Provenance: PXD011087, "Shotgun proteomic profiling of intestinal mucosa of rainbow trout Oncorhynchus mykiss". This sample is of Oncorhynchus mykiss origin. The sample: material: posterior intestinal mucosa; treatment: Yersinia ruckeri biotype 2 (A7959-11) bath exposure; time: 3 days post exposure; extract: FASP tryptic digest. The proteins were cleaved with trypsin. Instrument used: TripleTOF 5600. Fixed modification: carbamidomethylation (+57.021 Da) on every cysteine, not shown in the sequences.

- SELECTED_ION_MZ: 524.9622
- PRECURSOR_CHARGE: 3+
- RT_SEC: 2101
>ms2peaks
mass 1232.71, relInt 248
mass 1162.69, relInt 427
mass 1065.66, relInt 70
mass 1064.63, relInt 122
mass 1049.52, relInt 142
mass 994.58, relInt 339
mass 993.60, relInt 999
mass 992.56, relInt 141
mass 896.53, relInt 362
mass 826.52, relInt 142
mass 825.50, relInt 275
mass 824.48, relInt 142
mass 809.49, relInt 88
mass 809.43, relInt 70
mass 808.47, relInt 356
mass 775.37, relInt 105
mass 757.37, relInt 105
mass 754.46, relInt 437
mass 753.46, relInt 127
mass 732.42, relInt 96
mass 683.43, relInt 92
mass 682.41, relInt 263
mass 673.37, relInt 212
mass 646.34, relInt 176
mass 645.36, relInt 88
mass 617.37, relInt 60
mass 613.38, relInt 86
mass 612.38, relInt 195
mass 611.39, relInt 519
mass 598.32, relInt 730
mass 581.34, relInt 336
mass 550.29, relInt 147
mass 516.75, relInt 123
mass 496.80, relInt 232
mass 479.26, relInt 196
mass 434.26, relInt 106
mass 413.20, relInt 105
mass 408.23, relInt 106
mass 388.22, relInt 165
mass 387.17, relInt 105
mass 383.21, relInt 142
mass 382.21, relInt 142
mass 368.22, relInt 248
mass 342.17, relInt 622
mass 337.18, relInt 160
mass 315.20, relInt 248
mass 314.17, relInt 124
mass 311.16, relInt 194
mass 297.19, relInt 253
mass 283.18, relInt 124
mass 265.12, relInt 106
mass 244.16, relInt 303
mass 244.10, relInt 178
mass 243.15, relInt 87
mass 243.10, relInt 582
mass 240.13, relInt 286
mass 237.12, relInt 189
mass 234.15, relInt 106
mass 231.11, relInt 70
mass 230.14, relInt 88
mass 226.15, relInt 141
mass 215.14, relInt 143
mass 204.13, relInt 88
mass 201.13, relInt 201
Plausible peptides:
- (+42.01)-AEVAPAPAAAAPAKAPK (confident)
Molecular formula: C71H117N19O21
Precursor mass error: -1.5 ppm
Intensity explained: 28%
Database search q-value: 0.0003
Fragment matches: 342.17 b3; 243.10 b2; 611.39 y6; 244.16 y2; 682.41 y7; 297.19 y3-H2O; 315.20 y3; 496.80 y11++; 824.48 y9; 382.21 int(PAAAA); 226.15 y2-H2O; 753.46 y8; 314.17 a3; 413.20 b4